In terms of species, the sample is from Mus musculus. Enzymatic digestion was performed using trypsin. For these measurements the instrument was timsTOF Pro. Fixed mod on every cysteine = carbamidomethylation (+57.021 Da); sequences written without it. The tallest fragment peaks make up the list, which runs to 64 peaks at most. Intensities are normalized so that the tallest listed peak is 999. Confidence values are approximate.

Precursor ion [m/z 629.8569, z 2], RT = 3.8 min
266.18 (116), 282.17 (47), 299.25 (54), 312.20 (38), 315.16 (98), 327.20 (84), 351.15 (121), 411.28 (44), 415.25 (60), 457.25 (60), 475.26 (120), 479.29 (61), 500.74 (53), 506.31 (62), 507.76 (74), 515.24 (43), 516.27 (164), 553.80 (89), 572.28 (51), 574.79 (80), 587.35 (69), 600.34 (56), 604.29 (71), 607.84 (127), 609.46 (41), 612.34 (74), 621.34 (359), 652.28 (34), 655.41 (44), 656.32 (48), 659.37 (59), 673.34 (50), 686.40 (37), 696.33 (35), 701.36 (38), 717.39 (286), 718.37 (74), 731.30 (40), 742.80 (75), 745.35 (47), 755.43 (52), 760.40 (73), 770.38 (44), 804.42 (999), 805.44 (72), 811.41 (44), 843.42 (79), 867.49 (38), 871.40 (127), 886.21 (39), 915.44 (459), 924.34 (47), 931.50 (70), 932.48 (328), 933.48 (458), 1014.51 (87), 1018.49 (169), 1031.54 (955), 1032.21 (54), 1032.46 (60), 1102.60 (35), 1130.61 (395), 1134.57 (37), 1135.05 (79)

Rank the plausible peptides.
KVVQSLEQTAR, 99%

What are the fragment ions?
  299.25 a3
  315.16 VQS internal
  327.20 VVQ internal
  457.25 y4-18
  475.26 y4
  507.76 y9-17^2+
  516.27 y9^2+
  621.34 precursor-17^2+
  655.41 b6
  717.39 y6
  804.42 y7
  915.44 y8-17
  932.48 y8
  1014.51 y9-17
  1031.54 y9
  1130.61 y10

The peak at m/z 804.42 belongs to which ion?
Identity of m/z 804.42: y7 - the last 7 residues (SLEQTAR), charge 1+.

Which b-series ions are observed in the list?
b6.

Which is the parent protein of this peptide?
Translin (Tsn, Q62348), residues 26 to 36.

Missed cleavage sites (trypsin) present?
1 in total, after K1.